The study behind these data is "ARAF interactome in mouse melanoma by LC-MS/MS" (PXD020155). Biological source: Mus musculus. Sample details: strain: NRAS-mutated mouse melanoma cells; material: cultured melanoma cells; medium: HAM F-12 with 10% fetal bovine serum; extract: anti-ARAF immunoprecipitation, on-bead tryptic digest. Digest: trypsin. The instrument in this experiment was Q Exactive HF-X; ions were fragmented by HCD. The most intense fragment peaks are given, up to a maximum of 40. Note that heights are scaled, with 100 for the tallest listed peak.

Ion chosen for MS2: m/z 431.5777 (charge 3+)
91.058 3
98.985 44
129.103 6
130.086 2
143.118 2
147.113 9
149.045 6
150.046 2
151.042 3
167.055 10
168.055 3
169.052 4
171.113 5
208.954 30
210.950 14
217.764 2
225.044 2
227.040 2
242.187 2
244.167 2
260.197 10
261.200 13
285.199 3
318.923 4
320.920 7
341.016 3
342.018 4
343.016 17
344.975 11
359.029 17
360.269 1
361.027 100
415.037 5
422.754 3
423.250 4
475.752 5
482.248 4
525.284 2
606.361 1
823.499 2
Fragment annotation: y1 at 147.113; y2 at 244.167; b6 at 482.248; b10^2 at 475.752; b11^2 at 525.284; y1-H2O at 129.103; y1-NH3 at 130.086
Best candidate: GRGGPGPSQRVPK
Reliability: strong
Chemical formula: C54H93N21O16 | Bonds covered: 4 of 12 | Protein's organism: Mus musculus | Neutral mass: 1291.711 Da